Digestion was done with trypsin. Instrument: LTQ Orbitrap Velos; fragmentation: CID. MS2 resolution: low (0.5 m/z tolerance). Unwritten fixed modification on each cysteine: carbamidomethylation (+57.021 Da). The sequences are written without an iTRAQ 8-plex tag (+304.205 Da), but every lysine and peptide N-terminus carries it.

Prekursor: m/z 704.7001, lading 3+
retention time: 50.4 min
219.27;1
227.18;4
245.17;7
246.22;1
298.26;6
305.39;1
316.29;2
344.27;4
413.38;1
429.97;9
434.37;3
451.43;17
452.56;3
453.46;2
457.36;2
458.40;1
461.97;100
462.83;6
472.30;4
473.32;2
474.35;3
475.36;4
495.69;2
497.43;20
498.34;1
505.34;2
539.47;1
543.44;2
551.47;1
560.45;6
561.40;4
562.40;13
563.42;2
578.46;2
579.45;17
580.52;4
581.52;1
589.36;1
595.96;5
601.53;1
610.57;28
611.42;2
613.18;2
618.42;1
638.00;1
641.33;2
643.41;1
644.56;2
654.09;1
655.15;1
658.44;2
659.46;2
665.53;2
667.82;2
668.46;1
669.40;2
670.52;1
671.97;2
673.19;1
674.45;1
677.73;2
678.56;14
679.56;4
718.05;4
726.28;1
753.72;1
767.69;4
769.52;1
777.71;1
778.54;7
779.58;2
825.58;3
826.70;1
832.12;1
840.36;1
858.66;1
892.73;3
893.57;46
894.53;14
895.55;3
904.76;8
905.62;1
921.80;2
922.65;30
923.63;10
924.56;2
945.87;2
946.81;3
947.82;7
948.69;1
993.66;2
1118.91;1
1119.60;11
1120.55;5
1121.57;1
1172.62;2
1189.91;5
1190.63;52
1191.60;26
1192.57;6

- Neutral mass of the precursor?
  2111.078 Da. Working: subtract the proton mass 1.00728 from the m/z, then multiply by 3.

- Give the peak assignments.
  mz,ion
451.43,y1 +K
579.45,y2 +Q
678.56,y3 +V
825.58,y4 +M[Oxidation]
922.65,y5 +P
461.97,y5 2+
993.66,y6 +A
497.43,y6 2+
610.57,y8 2+ +PE
505.34,b2 +EA
778.54,b4 +CL
893.57,b5 +D
1119.60,b7 +PE
560.45,b7 2+
1190.63,b8 +A
595.96,b8 2+
718.05,b10 2+ +PM[Oxidation]
767.69,b11 2+ +V
904.76,y5-H2O
452.56,y1 13C
580.52,y2 13C
679.56,y3 13C
779.58,b4 13C
826.70,y4 13C
894.53,b5 13C
905.62,y5-H2O 13C
923.63,y5 13C
1120.55,b7 13C
1191.60,b8 13C

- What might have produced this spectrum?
  1. EACLDPEAPM[Oxidation]VQK [very strong, 99%]

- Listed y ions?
  y1, y2, y3, y4, y5, y6 and y8.

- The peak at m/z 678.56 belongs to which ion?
  The identity of the m/z 678.56 peak is y3: the last 3 residues (VQK), charge 1+.

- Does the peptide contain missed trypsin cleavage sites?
  The peptide contains none.

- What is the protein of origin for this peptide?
  Growth-regulated alpha protein (Cxcl1, P14095, Rattus norvegicus), residues 73 to 85.